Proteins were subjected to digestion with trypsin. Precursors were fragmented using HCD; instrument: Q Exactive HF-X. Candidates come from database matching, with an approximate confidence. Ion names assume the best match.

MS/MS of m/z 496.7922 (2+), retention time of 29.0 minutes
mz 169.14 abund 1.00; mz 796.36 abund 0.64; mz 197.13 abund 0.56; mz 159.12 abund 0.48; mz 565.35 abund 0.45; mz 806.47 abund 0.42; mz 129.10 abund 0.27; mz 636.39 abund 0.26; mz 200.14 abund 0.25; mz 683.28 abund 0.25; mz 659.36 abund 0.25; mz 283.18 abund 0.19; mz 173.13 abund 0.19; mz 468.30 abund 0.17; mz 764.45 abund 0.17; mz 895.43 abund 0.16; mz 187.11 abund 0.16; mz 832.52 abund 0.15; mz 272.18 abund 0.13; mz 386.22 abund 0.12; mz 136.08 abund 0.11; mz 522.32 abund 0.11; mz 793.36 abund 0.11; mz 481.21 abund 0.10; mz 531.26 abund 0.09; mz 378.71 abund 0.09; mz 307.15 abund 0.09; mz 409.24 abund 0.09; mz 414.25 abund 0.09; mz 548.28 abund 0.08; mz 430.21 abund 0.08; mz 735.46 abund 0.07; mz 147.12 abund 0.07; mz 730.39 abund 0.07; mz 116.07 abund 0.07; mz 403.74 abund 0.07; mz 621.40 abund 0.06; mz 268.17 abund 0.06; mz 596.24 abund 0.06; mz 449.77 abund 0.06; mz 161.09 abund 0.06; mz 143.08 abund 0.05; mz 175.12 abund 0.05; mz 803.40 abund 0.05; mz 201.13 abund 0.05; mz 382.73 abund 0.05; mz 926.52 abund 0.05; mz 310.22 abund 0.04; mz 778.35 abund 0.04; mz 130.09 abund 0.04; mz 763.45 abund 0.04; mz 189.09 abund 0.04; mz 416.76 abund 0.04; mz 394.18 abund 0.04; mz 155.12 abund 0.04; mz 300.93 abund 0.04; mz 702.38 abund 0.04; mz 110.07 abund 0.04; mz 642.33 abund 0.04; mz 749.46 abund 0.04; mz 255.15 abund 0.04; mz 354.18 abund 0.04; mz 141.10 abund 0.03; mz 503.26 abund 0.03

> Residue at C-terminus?
R (arginine).

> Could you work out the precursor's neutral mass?
991.570 Da, i.e. (m/z − 1.00728) × 2.

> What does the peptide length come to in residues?
10 residues long.

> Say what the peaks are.
110.07 Imm-H | 159.12 a2 | 175.12 y1 | 187.11 b2 | 255.15 y2-NH3 | 272.18 y2 | 354.18 b5-H2O | 403.74 y8++ | 409.24 y3 | 522.32 y4 | 806.47 y8

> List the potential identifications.
SVGGAVIHPR 0.99
Further peaks fit a co-eluting peptide: RSGETKPVAPPVPR, charge 3, m/z 497.63; its peaks: 430.21 b4 | 468.30 y4 | 531.26 b5 | 565.35 y5 | 636.39 y6 | 659.36 b6 | 735.46 y7 | 832.52 y8 | 926.52 b9